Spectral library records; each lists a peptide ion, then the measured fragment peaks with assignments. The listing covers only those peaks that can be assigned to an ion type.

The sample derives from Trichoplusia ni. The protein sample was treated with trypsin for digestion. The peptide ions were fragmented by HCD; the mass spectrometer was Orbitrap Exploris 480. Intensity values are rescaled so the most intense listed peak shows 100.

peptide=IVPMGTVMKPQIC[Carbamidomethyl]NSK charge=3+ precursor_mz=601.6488
129.10(57)(y1-H2O+) 130.09(8)(y1-NH3+)
147.11(9)(y1+) 185.17(69)(a2+)
213.16(26)(b2+) 234.15(10)(y2+)
240.14(20)(GTV-H2O internal) 258.15(7)(GTV internal)
286.12(11)(PMG internal) 387.17(12)(PMGT internal)
389.19(10)(MGTV internal) 423.71(13)(y7++)
486.24(12)(PMGTV internal) 491.20(8)(y4-NH3+)
508.22(21)(y4+) 530.93(27)(y14+++)
621.31(16)(y5+) 653.34(7)(y11++)
653.84(10)(y11++ isotope) 673.35(12)(y12-NH3++)
681.85(54)(y12++) 738.87(9)(y13-NH3++)
747.37(40)(y13++) 747.87(41)(y13++ isotope)
749.37(8)(y6+) 795.90(20)(y14++)
796.40(22)(y14++ isotope) 829.40(9)(y7-NH3+)
846.42(100)(y7+) 974.51(24)(y8+)
1105.56(18)(y9+) 1204.62(9)(y10+)
Certainty: very strong

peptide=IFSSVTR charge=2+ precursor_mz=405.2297
120.08(50)(imm(F)) 158.09(3)(y1-NH3+)
175.07(1)(SS internal) 175.12(11)(y1+)
201.12(1)(VT internal) 207.11(2)(FS-CO internal)
233.17(40)(a2+) 235.11(2)(FS internal)
259.14(10)(y2-NH3+) 261.16(7)(b2+)
276.17(3)(y2+) 358.21(2)(y3-NH3+)
375.19(1)(SSVT internal) 375.24(3)(y3+)
445.24(1)(y4-NH3+) 462.27(11)(y4+)
531.29(4)(y5-H2O+) 532.28(2)(y5-NH3+)
549.30(100)(y5+) 678.36(11)(y6-H2O+)
696.37(55)(y6+)
Certainty: very strong

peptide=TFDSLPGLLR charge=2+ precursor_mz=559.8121
120.08(19)(imm(F)) 155.08(4)(PG internal)
175.12(13)(y1+) 201.12(34)(SL internal)
221.13(100)(a2+) 249.13(17)(b2+)
263.10(4)(FD internal) 268.17(6)(LPG internal)
278.19(4)(y5++) 364.15(7)(b3+)
433.18(8)(b4-H2O+) 458.31(3)(y4+)
538.34(8)(y5-NH3+) 555.36(85)(y5+)
668.45(6)(y6+) 755.48(33)(y7+)
852.50(5)(y8-H2O+) 870.51(87)(y8+)
Certainty: very strong

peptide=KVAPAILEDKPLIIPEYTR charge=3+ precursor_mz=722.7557
136.08(7)(imm(Y)) 141.10(5)(b3-H2O++)
169.10(20)(AP internal) 175.12(11)(y1+)
210.16(5)(b2-H2O+) 211.15(23)(b2-NH3+)
228.17(7)(b2+) 240.14(8)(APA internal)
244.13(14)(DK internal) 271.22(4)(a3+)
281.20(7)(b3-H2O+) 282.18(25)(b3-NH3+)
299.21(20)(b3+) 324.23(15)(PLI internal)
333.17(8)(y5++) 353.22(6)(APAI internal)
358.16(5)(LED internal) 373.17(4)(EDK internal)
395.27(8)(PAIL internal) 439.23(7)(y3+)
486.26(4)(LEDK internal) 524.31(9)(b10-H2O++)
552.39(5)(a6+) 580.39(11)(b6+)
615.37(5)(y10++) 639.34(12)(PAILED internal)
648.30(5)(y5-NH3+) 665.33(100)(y5+)
693.47(9)(b7+) 778.41(35)(y6+)
793.95(10)(y13++) 822.51(6)(b8+)
850.50(5)(y14++) 851.00(6)(y14++ isotope)
891.50(33)(y7+) 934.54(18)(y16++)
935.04(27)(y16++ isotope) 937.54(13)(b9+)
970.05(19)(y17++) 970.55(29)(y17++ isotope)
1004.58(14)(y8+) 1065.63(10)(b10+)
1101.64(98)(y9+) 1229.74(9)(y10+)
1344.77(10)(y11+) 1473.81(10)(y12+)
1586.89(9)(y13+)
Certainty: very strong

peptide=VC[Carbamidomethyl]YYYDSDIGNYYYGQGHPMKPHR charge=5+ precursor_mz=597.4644
136.08(100)(imm(Y)) 172.07(8)(GN internal)
175.12(9)(y1+) 201.12(13)(DI-CO internal)
229.12(3)(DI internal) 260.11(15)(b2+)
279.10(4)(YD internal) 299.14(15)(YY-CO internal)
324.10(3)(C[Carbamidomethyl]Y internal) 327.14(6)(YY internal)
335.14(5)(GNY internal) 380.17(4)(GQGH internal)
409.23(16)(y3+) 423.17(17)(b3+)
480.26(5)(y8++) 487.17(5)(C[Carbamidomethyl]YY internal)
537.33(4)(y4+) 558.24(5)(a4+)
572.80(35)(y10++) 586.24(10)(b4+)
654.33(48)(y11++) 735.86(26)(y12++)
749.30(5)(b5+) 765.43(38)(y6+)
817.39(9)(y13++) 864.33(5)(b6+)
894.41(3)(y15-NH3++) 902.93(6)(y15++)
959.51(4)(y8+) 1066.39(5)(b8+)
Certainty: very strong